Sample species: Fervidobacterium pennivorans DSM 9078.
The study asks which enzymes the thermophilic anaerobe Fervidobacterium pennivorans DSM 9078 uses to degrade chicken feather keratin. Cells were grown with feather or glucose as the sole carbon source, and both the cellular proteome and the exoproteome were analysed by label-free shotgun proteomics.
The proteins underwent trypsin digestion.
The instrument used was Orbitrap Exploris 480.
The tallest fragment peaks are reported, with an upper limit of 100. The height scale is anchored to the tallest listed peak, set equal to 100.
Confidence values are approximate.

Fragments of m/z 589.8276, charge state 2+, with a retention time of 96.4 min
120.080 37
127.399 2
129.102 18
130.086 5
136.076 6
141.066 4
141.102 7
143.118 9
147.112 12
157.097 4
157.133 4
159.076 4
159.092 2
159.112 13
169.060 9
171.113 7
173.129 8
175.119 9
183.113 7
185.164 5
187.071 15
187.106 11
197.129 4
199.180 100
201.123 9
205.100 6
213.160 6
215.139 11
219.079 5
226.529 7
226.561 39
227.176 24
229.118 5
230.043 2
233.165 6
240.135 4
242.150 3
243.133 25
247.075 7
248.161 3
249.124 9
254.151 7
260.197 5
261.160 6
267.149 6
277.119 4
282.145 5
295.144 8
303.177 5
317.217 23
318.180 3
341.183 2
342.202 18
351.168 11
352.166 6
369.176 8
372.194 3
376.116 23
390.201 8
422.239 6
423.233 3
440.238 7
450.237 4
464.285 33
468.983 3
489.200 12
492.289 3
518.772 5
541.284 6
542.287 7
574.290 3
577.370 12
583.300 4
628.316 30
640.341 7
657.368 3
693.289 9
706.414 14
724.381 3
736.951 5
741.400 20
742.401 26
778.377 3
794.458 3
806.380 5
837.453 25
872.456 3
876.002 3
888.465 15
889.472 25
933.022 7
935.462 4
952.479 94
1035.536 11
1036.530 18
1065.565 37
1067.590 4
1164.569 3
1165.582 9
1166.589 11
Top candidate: ILDMEIFGLK
Assignment confidence: 0.99
PTMs: none
Molecular formula: C55H91N11O15S
Explained intensity: 45%
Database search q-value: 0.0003
Source protein: Glycine--tRNA ligase beta subunit (glyS, H9UCQ5)
Neutral mass: 1177.641 Da
Fragment assignments: 199.18 [a2], 952.48 [y8], 120.08 [F immonium], 1065.57 [y9], 464.29 [y4], 837.45 [y7], 227.18 [b2], 317.22 [y3], 376.12 [int. DME], 342.20 [b3], 129.10 [y1-H2O], 706.41 [y6], 577.37 [y5], 147.11 [y1], 489.20 [int. LDME], 390.20 [int. EIF], 260.20 [y2], 130.09 [y1-NH3], 318.18 [int. IFG], 372.19 [int. EIF-H2O]
Another precursor seems to contribute: EGLSVLEFFISTHGAR [z=3] - 175.12 [y1], 187.07 [b2], 303.18 [y3], 440.24 [y4], 541.28 [y5], 628.32 [y6], 741.40 [y7], 888.47 [y8], 1035.54 [y9]